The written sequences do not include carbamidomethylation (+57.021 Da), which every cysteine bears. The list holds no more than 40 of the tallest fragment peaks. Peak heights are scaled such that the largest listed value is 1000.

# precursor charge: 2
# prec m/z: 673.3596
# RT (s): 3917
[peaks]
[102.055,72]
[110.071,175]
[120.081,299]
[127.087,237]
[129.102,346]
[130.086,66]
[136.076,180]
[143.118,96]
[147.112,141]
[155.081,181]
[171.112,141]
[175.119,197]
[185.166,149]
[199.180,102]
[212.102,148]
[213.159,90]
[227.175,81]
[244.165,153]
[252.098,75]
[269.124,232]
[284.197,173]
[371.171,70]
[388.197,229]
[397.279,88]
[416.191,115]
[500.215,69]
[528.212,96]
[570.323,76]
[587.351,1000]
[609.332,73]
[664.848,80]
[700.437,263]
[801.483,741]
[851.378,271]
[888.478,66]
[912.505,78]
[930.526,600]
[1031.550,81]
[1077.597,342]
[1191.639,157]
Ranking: {"GPNFETIPTLTR": 0.99}
PTMs: none; Chemical formula: C60H96N16O19; Monoisotopic mass: 1344.7038 Da; Precursor error: +0.7 ppm; Share of listed intensity explained: 66%; Cleavages seen: 7 of 11; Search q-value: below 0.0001; Observed mass: 1344.705 Da
Labelled peaks: y5 at 587.351, y7 at 801.483, y8 at 930.526, y9 at 1077.597, imm F at 120.081, y6 at 700.437, a2 at 127.087, b3 at 269.124, a4 at 388.197, y1 at 175.119, b2 at 155.081, y10 at 1191.639, int(PN) at 212.102, b4 at 416.191, b5-NH3 at 528.212, prec-NH3++ at 664.848, y5-NH3 at 570.323, b3-NH3 at 252.098, imm E at 102.055

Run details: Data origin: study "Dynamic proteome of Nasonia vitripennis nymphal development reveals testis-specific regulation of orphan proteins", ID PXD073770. The biological material was derived from Nasonia vitripennis. The proteins underwent trypsin digestion. Which instrument? Q Exactive HF.